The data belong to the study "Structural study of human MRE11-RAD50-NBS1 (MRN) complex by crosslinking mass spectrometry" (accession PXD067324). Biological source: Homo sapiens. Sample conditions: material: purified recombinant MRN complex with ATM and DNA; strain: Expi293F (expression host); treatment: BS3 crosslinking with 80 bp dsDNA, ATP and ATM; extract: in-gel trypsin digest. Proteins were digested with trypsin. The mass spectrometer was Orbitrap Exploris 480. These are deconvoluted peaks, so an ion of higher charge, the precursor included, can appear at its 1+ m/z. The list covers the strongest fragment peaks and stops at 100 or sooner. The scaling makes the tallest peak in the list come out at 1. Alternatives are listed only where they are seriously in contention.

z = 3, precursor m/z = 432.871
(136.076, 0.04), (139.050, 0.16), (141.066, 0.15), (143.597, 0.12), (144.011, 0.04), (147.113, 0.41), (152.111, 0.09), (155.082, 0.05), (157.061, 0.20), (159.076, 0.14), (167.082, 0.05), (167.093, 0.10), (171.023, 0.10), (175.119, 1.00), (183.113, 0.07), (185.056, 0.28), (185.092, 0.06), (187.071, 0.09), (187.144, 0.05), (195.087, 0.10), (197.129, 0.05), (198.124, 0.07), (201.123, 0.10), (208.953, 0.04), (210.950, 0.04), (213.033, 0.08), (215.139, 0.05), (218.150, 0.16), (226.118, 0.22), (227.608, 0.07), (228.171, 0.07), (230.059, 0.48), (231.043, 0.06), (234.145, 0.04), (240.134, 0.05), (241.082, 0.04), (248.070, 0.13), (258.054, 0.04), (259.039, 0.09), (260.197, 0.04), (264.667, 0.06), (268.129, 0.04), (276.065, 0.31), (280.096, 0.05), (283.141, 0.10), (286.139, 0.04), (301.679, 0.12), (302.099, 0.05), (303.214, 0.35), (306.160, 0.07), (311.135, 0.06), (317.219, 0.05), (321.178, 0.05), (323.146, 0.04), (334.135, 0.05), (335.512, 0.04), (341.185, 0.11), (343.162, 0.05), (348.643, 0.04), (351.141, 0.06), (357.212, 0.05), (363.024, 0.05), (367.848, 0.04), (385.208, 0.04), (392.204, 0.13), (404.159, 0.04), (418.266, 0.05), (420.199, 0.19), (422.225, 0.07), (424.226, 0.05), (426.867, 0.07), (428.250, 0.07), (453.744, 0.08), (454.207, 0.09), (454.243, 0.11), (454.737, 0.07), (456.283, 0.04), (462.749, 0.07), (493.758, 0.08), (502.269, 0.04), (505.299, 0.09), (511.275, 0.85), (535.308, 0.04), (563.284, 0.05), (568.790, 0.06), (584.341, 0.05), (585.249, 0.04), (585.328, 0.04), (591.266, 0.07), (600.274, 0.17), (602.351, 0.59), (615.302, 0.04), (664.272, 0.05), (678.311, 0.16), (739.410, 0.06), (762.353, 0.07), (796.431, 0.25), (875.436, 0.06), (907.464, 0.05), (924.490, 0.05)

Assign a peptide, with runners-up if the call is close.
C[+57.0215]DPQGHPSTGLK (firm, 99%)

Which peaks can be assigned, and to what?
511.275 [y10++], 602.351 [y6], 147.113 [y1], 276.065 [b2], 796.431 [y8], 420.199 [PQGH internal], 248.070 [a2], 301.679 [y6++], 341.185 [y10+++], 283.141 [PQG internal], 201.123 [y4-NH3++], 505.299 [y5], 453.744 [y9-H2O++], 426.867 [parent-H2O+++], 462.749 [y9++], 568.790 [y11++], 739.410 [y7], 343.162 [PSTG internal], 924.490 [y9], 418.266 [y4], 584.341 [y6-H2O], 317.219 [y3], 907.464 [y9-NH3], 258.054 [b2-H2O], 268.129 [PST-H2O internal], 585.328 [y6-NH3], 260.197 [y2], 286.139 [PST internal], 502.269 [y10-H2O++], 323.146 [QGH internal]